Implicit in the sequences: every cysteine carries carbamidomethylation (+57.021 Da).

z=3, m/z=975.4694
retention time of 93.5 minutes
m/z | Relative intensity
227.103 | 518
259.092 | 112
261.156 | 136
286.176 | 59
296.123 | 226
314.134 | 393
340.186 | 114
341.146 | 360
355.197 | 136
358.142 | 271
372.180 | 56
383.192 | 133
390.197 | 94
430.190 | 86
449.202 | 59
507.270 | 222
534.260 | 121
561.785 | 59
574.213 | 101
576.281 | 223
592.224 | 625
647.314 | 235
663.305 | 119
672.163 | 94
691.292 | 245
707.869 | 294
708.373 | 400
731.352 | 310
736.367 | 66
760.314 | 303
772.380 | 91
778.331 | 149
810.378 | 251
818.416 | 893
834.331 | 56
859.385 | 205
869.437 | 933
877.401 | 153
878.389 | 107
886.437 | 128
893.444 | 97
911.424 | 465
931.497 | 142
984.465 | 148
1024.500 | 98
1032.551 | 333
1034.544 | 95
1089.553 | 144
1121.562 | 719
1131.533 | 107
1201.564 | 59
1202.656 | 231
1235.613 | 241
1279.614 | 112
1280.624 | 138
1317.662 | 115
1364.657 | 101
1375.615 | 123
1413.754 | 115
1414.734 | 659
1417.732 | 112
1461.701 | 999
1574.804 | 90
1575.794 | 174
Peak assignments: 261.156 (y3); 286.176 (VSV internal); 296.123 (PTD-H2O internal); 314.134 (PTD internal); 340.186 (LPE internal); 341.146 (PEN internal); 390.197 (y4); 576.281 (y5); 592.224 (PTDYD internal); 647.314 (y6); 691.292 (PTDYDV internal); 731.352 (y13++); 810.378 (y7); 911.424 (y8); 1024.500 (y9); 1121.562 (y10); 1235.613 (y11); 1364.657 (y12); 1461.701 (y13); 1574.804 (y14)
Best candidate: CLTPTDYDVSVVLPENPITYAWEGGK, 90%
Elemental formula: C132H198N30O43S; Explained intensity: 41%; Backbone bonds with an ion: 12 of 25; Species: Homo sapiens; Neutral mass: 2923.386 Da

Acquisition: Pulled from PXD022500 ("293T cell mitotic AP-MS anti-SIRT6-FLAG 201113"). Source species: Homo sapiens. Sample details: strain: HEK293T; material: cells; treatment: paclitaxel (mitotic arrest); time: mitosis; medium: DMEM with 10% fetal bovine serum; extract: anti-FLAG immunoprecipitation, in-gel digest. The protein sample was treated with trypsin for digestion. Instrument: Q Exactive HF; fragmentation: HCD.